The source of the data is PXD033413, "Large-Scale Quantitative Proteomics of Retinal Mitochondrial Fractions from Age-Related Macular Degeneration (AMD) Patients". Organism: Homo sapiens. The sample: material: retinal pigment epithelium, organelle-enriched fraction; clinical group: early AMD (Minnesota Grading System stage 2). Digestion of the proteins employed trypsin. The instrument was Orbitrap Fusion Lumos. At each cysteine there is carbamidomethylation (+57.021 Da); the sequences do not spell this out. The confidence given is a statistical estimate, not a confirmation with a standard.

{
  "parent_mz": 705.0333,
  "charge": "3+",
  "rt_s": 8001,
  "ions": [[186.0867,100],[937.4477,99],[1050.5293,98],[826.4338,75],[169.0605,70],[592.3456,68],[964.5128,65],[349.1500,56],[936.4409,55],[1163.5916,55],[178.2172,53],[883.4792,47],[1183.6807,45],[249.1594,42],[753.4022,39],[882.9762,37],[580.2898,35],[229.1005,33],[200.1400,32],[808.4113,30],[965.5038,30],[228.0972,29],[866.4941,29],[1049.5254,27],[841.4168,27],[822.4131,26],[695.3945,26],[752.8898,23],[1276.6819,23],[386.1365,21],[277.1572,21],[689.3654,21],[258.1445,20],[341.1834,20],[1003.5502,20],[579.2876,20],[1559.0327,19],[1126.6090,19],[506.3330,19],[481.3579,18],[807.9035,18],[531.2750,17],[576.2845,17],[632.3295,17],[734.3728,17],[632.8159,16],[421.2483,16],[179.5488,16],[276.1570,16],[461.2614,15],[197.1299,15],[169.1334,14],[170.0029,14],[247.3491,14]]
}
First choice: GQYLFDLLCHHLNLLEK (very high, 99%)
Mods: only the fixed ones
Chemical formula: C97H149N25O26S
Theoretical neutral mass: 2112.0826 Da
Precursor error: -2.2 ppm
Bond coverage: 10 of 16
Measured neutral mass: 2112.078 Da
Explained peaks: {"b2-NH3": 169.0605, "b2": 186.0867, "y2-H2O": 258.1445, "y2": 276.1570, "b3": 349.1500, "y11²⁺": 695.3945, "y12²⁺": 752.8898, "y13²⁺": 826.4338, "y7": 866.4941, "y14²⁺": 882.9762, "y14²⁺ isotope": 883.4792, "y15²⁺": 964.5128, "y8": 1003.5502, "y9": 1163.5916, "y10": 1276.6819}